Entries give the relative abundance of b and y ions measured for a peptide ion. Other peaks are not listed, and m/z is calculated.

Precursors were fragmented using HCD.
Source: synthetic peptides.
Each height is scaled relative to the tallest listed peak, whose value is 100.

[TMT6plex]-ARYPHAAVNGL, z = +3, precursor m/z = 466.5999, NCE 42
132.102 22 y1+
189.123 11 y2+
229.158 5 b2++
301.207 3 b1+
310.690 2 b3++
359.216 8 b4++
427.745 100 b5++
457.308 3 b2+
463.264 79 b6++
498.782 59 b7++
548.317 8 b8++
549.296 1 y10++
605.338 5 b9++
620.372 2 b3+
633.849 1 b10++
717.424 3 b4+
854.483 2 b5+
925.521 1 b6+

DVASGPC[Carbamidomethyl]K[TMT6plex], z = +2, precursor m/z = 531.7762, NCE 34
215.103 96 b2+
286.140 52 b3+
345.694 100 y4++
376.276 62 y1+
389.210 21 y5++
424.729 31 y6++
536.306 54 y2+
633.359 98 y3+
690.381 87 y4+
777.413 77 y5+
848.450 21 y6+

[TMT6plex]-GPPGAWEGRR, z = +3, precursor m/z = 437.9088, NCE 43
175.119 56 y1+
194.624 19 y3++
259.146 3 y4++
287.192 100 b1+
331.220 1 y2+
352.185 7 y5++
384.244 24 b2+
387.704 4 y6++
388.242 8 y3+
416.215 2 y7++
464.741 16 y8++
513.267 8 y9++
517.284 5 y4+
538.319 44 b4+
609.356 17 b5+
703.363 2 y5+
795.435 2 b6+
831.422 2 y7+
928.475 3 y8+

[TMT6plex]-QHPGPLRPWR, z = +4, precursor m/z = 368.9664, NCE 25
175.119 7 y1+
229.629 2 y3++
248.147 12 b2++
275.501 3 y6+++
296.674 1 b3++
325.185 7 b4++
326.859 94 y8+++
339.205 2 b7+++
358.229 48 b1+
361.198 1 y2+
364.222 2 y5++
372.546 2 y9+++
412.748 42 y6++
430.253 1 b6++
441.259 88 y7++
458.251 11 y3+
489.785 100 y8++
495.288 54 b2+
558.315 1 y9++

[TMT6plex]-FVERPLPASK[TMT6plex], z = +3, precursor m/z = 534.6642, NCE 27
316.202 4 y4++
381.229 8 b4++
463.308 1 y2+
476.307 1 b2+
486.297 2 b6++
499.321 2 y7++
534.345 100 y3+
605.350 1 b3+
613.377 2 y9++
631.398 6 y4+
841.534 2 y6+